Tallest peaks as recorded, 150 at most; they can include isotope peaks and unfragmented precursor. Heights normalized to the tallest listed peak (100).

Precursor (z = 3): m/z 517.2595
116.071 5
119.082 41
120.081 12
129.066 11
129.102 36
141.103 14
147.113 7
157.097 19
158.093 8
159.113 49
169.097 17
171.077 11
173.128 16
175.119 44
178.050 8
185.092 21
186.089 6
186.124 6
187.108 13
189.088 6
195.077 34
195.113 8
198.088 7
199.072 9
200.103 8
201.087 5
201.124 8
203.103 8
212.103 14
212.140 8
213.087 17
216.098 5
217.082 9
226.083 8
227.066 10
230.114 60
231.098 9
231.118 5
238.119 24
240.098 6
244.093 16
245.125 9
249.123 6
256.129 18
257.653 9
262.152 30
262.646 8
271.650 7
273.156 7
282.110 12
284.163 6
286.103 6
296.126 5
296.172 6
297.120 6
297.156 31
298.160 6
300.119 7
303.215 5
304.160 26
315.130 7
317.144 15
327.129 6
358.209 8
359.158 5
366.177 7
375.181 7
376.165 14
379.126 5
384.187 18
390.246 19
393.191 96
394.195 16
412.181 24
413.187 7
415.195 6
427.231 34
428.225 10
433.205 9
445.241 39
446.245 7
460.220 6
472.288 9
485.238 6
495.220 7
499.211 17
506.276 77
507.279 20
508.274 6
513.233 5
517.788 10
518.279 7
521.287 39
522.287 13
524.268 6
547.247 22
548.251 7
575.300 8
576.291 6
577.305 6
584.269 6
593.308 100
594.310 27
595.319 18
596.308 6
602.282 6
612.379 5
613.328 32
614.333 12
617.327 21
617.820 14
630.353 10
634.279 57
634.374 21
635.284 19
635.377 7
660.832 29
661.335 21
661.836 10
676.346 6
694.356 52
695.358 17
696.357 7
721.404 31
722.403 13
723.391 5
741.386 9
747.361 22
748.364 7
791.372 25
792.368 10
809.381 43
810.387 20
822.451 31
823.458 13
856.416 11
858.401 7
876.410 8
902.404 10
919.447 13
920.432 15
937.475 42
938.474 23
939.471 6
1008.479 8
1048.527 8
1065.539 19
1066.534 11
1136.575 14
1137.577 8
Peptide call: KTQSPAQDTSIMSR 0.99
Mods: none
Formula: C62H108N20O24S
Monoisotopic mass: 1548.7566 Da
Precursor error: +0.0 ppm
Intensity explained: 41%
Bond coverage: 11 of 13
Residues the ladder does not order: K1-Q3
Annotation: y5 at 593.31, y3 at 393.19, y4 at 506.28, y6 at 694.36, y1 at 175.12, y7 at 809.38, b4 at 445.24, b4-H2O at 427.23, b6 at 613.33, y5^2 at 297.16, y2 at 262.15, y5+i at 594.31, y7-H2O at 791.37, internal SPA-H2O at 238.12, internal PAQD at 412.18, y4+i at 507.28, y7+i at 810.39, internal QSPA at 384.19, internal SPA at 256.13, y5+2i at 595.32, y6+i at 695.36, y3+i at 394.20, internal TQS at 317.14, y3-NH3 at 376.17, b6+i at 614.33, b8 at 856.42, y7-H2O+i at 792.37, y2-NH3 at 245.13, b7 at 741.39, y1-NH3 at 158.09, y9 at 1008.48, b2-H2O at 212.14, b3 at 358.21, y5-H2O at 575.30, b5-H2O^2 at 262.65, b5^2 at 271.65, internal PAQD+i at 413.19, b4+i at 446.25, internal AQD at 315.13, y3-H2O at 375.18, y6+2i at 696.36, y8-H2O^2 at 460.22, b6-NH3 at 596.31, y6-H2O at 676.35, internal PAQDT at 513.23

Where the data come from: Material from Homo sapiens was analysed. Fragment ions were generated by HCD.